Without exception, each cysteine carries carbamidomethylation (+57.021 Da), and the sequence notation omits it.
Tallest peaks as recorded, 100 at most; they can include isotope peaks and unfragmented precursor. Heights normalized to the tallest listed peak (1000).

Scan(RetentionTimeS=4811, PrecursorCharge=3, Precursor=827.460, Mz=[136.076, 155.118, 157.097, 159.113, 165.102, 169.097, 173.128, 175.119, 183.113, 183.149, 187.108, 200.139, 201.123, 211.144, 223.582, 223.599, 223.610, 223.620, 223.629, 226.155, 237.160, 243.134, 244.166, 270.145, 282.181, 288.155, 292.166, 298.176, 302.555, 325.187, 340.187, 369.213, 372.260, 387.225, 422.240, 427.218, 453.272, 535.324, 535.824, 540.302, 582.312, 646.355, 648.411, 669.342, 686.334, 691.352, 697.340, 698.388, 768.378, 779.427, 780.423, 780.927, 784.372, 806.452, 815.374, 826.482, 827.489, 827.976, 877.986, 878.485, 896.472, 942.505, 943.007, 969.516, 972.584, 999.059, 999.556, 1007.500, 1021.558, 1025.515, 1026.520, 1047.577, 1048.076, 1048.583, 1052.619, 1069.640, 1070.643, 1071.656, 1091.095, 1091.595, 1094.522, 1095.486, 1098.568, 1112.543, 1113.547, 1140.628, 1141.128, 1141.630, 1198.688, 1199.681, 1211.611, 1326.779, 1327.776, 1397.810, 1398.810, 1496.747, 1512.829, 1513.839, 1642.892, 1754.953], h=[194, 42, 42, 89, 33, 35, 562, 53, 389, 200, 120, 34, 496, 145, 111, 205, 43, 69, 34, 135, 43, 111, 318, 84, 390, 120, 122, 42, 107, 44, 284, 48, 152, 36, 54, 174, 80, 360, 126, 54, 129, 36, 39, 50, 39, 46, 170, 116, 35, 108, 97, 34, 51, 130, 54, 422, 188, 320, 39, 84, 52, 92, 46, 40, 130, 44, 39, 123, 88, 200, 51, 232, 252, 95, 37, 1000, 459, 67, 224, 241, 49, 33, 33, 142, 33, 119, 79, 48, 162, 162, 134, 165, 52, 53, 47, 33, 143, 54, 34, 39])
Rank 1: VTVSPLELEDAKEPPLNLYKPK (prob. 0.99)
PTMs: none | Bond coverage: 16 of 21 | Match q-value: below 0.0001 | Protein: Ferredoxin--NADP reductase, chloroplastic (KK1_017031, A0A151T642) | Location: 63-84 | Measured neutral mass: 2479.358 Da | Residues the ladder does not order: V1-T2, L8-E9, P15-N17, P21-K22
Fragment assignments: 136.076 Y immonium, 159.113 int(VS-CO), 169.097 int(VS-H2O), 173.128 a2, 183.113 b2-H2O, 183.149 int(PL-CO), 187.108 int(VS), 200.139 int(AK), 201.123 b2, 211.144 int(PL), 226.155 y2-H2O, 243.134 int(LE), 244.166 y2, 270.145 int(TVS-H2O), 282.181 b3-H2O, 288.155 int(TVS), 292.166 int(YK), 298.176 int(SPL), 325.187 int(PLN), 340.187 int(PLE), 369.213 b4-H2O, 372.260 y3, 387.225 b4, 422.240 int(PPLN), 427.218 int(SPLE), 453.272 int(PLEL), 535.324 y4, 582.312 int(PLELE), 648.411 y5, 697.340 int(PLELED), 698.388 int(PPLNLY), 877.986 y15^2, 942.505 y16^2, 943.007 y16^2 13C, 972.584 y8, 999.059 y17^2, 999.556 y17^2 13C, 1047.577 y18^2, 1048.076 y18^2 13C, 1048.583 y18^2 13C2, 1052.619 y9-NH3, 1069.640 y9, 1070.643 y9 13C, 1091.095 y19^2, 1091.595 y19^2 13C, 1140.628 y20^2, 1141.128 y20^2 13C, 1141.630 y20^2 13C2, 1198.688 y10, 1199.681 y10 13C, 1326.779 y11, 1327.776 y11 13C, 1397.810 y12, 1398.810 y12 13C, 1512.829 y13, 1513.839 y13 13C, 1754.953 y15

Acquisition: The sample was taken from Cajanus cajan. Conditions of this sample: material: leaf. Protease for the digest: trypsin. Analysis was carried out on Q Exactive HF.